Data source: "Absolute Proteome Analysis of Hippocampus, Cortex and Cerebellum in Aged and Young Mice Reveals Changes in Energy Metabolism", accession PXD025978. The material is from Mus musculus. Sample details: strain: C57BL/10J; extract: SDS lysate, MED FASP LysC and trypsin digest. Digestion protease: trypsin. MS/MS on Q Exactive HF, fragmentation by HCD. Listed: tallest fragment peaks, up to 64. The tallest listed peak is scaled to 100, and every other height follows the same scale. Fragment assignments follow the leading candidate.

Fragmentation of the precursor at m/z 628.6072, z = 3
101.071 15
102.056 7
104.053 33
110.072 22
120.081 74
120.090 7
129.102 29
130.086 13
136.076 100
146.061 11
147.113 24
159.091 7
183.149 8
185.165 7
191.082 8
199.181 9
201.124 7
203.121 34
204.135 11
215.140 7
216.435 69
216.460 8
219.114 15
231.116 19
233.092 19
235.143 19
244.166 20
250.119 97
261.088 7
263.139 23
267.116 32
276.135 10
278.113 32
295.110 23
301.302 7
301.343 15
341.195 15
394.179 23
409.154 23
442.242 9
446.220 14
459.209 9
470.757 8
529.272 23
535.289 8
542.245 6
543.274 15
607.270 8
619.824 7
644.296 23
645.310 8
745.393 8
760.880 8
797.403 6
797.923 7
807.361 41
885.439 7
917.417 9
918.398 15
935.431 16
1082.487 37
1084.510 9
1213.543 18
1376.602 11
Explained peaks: 101.071 is imm. Q, 104.053 is imm. M, 110.072 is imm. H, 120.081 is imm. F, 129.102 is y1-H2O, 130.086 is y1-NH3, 136.076 is imm. Y, 147.113 is y1, 203.121 is int. MV-CO, 204.135 is y2, 231.116 is int. MV, 235.143 is int. VY-CO, 250.119 is a2, 261.088 is b2-NH3, 263.139 is int. VY, 267.116 is int. YM-CO, 276.135 is int. FQ, 278.113 is b2, 295.110 is int. YM, 341.195 is y3, 394.179 is int. YMV, 409.154 is b3, 442.242 is y4, 459.209 is y8-H2O++, 529.272 is y5, 607.270 is y10++, 644.296 is y6, 807.361 is y7, 917.417 is y8-H2O, 918.398 is y8-NH3, 935.431 is y8, 1082.487 is y9, 1213.543 is y10, 1376.602 is y11
Interpretation: NYMVYMFQYDSTHGK - 99%
PTMs: none
Mass error: -1.1 ppm
Backbone bonds with an ion: 13 of 14
Termini: one end was not made by the enzyme